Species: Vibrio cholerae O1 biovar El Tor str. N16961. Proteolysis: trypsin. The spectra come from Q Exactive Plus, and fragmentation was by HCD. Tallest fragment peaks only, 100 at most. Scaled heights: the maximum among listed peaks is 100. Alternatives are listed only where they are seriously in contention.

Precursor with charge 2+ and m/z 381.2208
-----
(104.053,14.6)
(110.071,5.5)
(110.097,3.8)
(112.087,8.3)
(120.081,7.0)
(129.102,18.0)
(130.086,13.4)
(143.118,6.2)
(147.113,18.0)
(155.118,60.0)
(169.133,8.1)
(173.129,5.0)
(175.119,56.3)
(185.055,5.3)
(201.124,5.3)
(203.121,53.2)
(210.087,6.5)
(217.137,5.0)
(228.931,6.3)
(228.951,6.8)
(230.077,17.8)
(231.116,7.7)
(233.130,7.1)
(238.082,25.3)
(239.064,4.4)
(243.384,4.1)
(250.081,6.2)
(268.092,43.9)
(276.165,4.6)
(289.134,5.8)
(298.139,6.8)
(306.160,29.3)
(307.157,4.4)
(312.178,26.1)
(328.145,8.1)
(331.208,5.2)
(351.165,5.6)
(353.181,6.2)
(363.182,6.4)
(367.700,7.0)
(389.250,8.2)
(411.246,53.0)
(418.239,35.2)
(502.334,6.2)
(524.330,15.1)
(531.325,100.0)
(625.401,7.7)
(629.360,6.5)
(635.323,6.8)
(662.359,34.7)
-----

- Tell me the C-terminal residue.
  R, that is, arginine.

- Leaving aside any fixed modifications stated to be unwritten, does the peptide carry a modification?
  Nope.

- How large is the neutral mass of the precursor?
  Take the m/z, subtract 1.00728, multiply what remains by 2, and you get 760.427 Da.

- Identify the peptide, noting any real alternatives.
  VMLSGVR
Assignment confidence: 0.99
Alternatives: n/a

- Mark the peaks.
  y1 = 175.12, y3 = 331.21, y4 = 418.24, y5 = 531.33, y6 = 662.36, b2 = 231.12, a2 = 203.12, immonium M = 104.05, immonium R-NH3 = 112.09

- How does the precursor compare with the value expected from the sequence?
  Theory gives m/z 381.2205; the error is then +0.7 ppm.